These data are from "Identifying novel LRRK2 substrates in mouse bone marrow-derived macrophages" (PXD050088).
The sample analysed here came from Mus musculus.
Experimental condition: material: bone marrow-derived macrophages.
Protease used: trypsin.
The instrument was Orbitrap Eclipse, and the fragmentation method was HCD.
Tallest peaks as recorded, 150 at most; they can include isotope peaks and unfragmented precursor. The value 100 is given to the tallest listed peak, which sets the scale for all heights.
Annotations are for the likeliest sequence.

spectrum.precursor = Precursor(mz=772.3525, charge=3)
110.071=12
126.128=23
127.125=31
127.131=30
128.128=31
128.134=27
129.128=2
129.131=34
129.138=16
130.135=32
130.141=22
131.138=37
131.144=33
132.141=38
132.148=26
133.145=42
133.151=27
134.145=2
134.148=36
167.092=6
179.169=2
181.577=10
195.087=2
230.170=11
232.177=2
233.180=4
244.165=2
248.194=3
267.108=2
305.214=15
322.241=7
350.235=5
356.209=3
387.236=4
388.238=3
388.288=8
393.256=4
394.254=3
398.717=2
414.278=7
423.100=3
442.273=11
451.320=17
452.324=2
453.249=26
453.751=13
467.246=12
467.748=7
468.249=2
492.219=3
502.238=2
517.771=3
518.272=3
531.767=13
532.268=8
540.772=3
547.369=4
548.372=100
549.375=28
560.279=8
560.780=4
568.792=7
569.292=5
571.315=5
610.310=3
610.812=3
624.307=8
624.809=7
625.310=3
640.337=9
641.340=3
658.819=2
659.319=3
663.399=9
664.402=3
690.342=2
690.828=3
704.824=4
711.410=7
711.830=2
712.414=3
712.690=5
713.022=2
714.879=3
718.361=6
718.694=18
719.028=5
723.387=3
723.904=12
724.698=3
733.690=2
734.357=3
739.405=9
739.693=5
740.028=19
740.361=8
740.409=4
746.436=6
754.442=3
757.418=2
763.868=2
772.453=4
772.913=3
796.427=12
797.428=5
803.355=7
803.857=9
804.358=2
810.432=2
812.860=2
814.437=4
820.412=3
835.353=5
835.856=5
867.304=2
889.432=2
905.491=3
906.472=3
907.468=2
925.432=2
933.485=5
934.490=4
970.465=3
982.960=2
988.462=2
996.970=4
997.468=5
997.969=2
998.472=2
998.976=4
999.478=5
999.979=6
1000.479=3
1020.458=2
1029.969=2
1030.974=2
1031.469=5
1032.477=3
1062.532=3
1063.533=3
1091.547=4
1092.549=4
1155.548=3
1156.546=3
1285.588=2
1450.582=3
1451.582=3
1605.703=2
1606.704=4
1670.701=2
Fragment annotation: 451.320 = y1 +K[TMTpro], 548.372 = y2 +P, 663.399 = y3 +D, 810.432 = y4 +M[Oxidation], 970.465 = y5 +C[Carbamidomethyl], 1155.548 = y7 +GQ, 442.273 = b1 +[TMTpro]-H, 571.315 = b2 +E, 1031.469 = b6, 746.436 = y4-CH4SO, 906.472 = y5-CH4SO, 1091.547 = y7-CH4SO, 640.337 = b3-H3PO4, 739.405 = b4-H3PO4, 796.427 = b5-H3PO4, 398.717 = b5-H3PO4 2+, 933.485 = b6-H3PO4, 467.246 = b6-H3PO4 2+, 1062.532 = b7-H3PO4, 531.767 = b7-H3PO4 2+, 560.279 = b8-H3PO4 2+, 624.307 = b9-H3PO4 2+, 835.353 = b12-H3PO4 2+, 414.278 = a1, 739.693 = prec-H3PO4 3+, 167.092 = int. GH-CO, 195.087 = int. GH, 267.108 = int. HE, 423.100 = int. C[Carbamidomethyl]M[Oxidation]D, 110.071 = immonium H, 305.214 = cleaved tag, 126.128 = reporter ion, 127.125 = reporter ion, 127.131 = reporter ion, 128.128 = reporter ion, 128.134 = reporter ion, 129.128 = reporter ion, 129.131 = reporter ion, 129.138 = reporter ion, 130.135 = reporter ion, 130.141 = reporter ion, 131.138 = reporter ion, 131.144 = reporter ion, 132.141 = reporter ion, 132.148 = reporter ion, 133.145 = reporter ion, 133.151 = reporter ion, 134.145 = reporter ion, 134.148 = reporter ion, 452.324 = y1 13C, 467.748 = b6-H3PO4 2+ 13C, 468.249 = b6-H3PO4 2+ 13C2, 532.268 = b7-H3PO4 2+ 13C, 549.375 = y2 13C, 560.780 = b8-H3PO4 2+ 13C, 624.809 = b9-H3PO4 2+ 13C, 625.310 = b9-H3PO4 2+ 13C2, 641.340 = b3-H3PO4 13C, 664.402 = y3 13C, 797.428 = b5-H3PO4 13C, 835.856 = b12-H3PO4 2+ 13C, 907.468 = y5-CH4SO 13C, 934.490 = b6-H3PO4 13C, 1032.477 = b6 13C, 1063.533 = b7-H3PO4 13C, 1092.549 = y7-CH4SO 13C, 1156.546 = y7 13C
ID: [TMTpro]-HES[Phospho]VGHEGQC[Carbamidomethyl]M[Oxidation]DPK[TMTpro] (confidence 99%)
PTMs: a TMTpro tag on the N-terminus, phosphorylation on S3, carbamidomethylation on C10, oxidation on M11 and a TMTpro tag on K14
Precursor mass error: -0.5 ppm
Explained intensity: 70%
Cleavages seen: 9 of 13
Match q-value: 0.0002
Organism: Mus musculus